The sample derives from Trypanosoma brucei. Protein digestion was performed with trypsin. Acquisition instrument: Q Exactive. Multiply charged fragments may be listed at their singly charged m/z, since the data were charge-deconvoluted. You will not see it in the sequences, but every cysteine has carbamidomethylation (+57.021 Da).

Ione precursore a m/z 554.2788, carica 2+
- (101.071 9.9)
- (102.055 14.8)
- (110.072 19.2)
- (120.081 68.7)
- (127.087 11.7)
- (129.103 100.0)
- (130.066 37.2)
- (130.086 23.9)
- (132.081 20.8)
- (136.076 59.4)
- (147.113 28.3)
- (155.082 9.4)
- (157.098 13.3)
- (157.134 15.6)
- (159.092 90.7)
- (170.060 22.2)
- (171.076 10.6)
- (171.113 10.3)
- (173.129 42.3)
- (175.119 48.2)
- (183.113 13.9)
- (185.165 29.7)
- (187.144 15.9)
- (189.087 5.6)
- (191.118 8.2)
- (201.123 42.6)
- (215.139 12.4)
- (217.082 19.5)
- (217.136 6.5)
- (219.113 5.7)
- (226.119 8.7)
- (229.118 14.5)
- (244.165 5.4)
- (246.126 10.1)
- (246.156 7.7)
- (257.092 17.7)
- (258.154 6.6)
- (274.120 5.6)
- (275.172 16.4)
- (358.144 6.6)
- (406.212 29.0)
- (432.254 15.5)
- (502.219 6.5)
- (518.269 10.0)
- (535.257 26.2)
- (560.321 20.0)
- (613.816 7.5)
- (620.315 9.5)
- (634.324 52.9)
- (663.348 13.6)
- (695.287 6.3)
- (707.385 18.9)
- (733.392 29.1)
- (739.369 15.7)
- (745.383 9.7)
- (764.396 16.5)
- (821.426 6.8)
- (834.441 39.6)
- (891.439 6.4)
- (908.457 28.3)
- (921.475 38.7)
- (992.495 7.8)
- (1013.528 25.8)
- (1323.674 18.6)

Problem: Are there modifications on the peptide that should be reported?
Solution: Modifications to report: none.

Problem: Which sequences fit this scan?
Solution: WSTVVEMGAK (0.99)

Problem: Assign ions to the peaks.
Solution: imm(E) (102.055); y1-H2O (129.103); y1-NH3 (130.086); y1 (147.113); imm(W) (159.092); y2-NH3 (201.123); a2 (246.126); b2 (274.120); y3 (275.172); y4 (406.212); y5 (535.257); y6 (634.324); y7 (733.392); y8 (834.441); y9 (921.475)

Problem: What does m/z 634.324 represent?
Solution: m/z 634.324 represents y6, namely the last 6 residues (VEMGAK), charge 1+.

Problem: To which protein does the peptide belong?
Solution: Fatty acyl CoA synthetase, putative (Tb10.70.4200, Q38BS1), residues 242 to 251.

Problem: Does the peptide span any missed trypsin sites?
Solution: There are none.

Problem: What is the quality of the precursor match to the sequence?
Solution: Referenced to the computed m/z of 554.2788, the error is 0.0 ppm.